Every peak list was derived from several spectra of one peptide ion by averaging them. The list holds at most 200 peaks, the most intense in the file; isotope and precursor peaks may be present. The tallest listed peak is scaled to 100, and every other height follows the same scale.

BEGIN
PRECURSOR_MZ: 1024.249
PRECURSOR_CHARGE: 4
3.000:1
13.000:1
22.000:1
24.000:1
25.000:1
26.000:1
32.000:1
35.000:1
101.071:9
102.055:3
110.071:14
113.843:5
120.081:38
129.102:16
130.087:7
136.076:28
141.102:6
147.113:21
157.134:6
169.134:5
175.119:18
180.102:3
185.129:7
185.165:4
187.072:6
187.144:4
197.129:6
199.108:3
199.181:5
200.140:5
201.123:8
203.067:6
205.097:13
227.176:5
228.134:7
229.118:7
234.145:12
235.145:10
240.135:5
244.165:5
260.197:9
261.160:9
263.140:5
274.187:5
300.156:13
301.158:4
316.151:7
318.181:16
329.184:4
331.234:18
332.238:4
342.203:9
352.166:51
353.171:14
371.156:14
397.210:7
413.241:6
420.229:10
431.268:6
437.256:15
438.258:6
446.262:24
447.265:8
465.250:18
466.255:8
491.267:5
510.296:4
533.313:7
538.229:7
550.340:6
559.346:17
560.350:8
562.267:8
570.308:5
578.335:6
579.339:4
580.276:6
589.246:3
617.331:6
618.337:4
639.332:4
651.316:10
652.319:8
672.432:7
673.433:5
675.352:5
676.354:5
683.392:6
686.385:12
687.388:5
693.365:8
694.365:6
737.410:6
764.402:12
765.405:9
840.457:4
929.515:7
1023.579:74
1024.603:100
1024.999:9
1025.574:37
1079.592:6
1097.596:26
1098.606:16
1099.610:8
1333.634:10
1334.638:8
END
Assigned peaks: y1 = 175.119 | y6 = 686.385 | y9 = 929.515 | y9²⁺ = 465.250 | y11 = 1097.596 | b2 = 263.140 | b5 = 570.308 | b6 = 683.392 | b6²⁺ = 342.203 | b12 = 1333.634 | y8-H2O = 840.457 | y11-H2O = 1079.592 | a2 = 235.145 | internal PAA = 240.135 | internal EGI = 300.156 | internal SDI = 316.151 | internal PASD = 371.156 | internal EGIL = 413.241 | immonium Q = 101.071 | immonium E = 102.055 | immonium H = 110.071 | immonium Y = 136.076 | internal EGI M+1 = 301.158 | y6 M+1 = 687.388 | y11 M+1 = 1098.606 | y11 M+2 = 1099.610 | b12 M+1 = 1334.638
Top hit: YVIGHLC[+57.0215]SSSTQPASDIYEDEGILM[+15.9949]ITPAATAPELTAR
Probability: 60%

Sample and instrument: In terms of species, the sample is from Escherichia coli. Fragmentation was carried out by HCD.